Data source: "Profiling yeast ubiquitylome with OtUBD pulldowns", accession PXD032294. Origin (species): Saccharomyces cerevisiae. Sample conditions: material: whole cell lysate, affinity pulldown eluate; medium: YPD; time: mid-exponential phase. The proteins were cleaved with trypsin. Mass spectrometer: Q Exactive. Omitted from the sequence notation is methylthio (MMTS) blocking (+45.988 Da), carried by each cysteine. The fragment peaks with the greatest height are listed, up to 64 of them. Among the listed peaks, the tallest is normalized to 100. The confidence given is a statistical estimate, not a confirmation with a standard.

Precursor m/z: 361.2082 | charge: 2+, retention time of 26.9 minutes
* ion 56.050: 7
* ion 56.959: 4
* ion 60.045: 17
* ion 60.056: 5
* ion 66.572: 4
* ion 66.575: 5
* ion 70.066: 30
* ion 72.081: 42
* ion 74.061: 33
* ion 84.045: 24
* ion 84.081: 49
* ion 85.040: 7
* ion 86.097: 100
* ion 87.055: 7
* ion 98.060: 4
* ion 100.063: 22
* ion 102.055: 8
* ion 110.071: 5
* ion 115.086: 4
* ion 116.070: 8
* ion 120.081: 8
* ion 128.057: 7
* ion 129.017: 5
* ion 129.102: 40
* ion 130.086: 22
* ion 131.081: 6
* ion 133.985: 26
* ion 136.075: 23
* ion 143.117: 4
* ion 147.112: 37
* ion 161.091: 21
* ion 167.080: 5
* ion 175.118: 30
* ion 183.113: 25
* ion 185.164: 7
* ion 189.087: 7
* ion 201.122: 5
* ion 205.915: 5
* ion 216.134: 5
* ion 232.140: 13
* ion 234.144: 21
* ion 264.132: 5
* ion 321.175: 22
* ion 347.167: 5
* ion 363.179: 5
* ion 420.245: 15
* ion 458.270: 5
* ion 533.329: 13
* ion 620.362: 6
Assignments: y1 +K = 147.112; y2 +S = 234.144; y3 +S = 321.175; y4 +V = 420.245; y5 +I = 533.329; y6 +S = 620.362; b2 +TS = 189.087; y1-H2O = 129.102; y1-NH3 = 130.086; y2-H2O = 216.134; a1 = 74.061; a2 = 161.091; int(SI-H2O) = 183.113; int(SI) = 201.122; Imm-S = 60.045; Imm-V = 72.081; Imm-K-NH3 = 84.081; Imm-L/I = 86.097
Match: TSIVSSK [confident]
PTMs: none
Calculated mass: 720.4018 Da
Protein: Uncharacterized vacuolar membrane protein YNL115C (YNL115C, P53925)
Position in protein: 576-582
Residues whose order the peaks leave open: none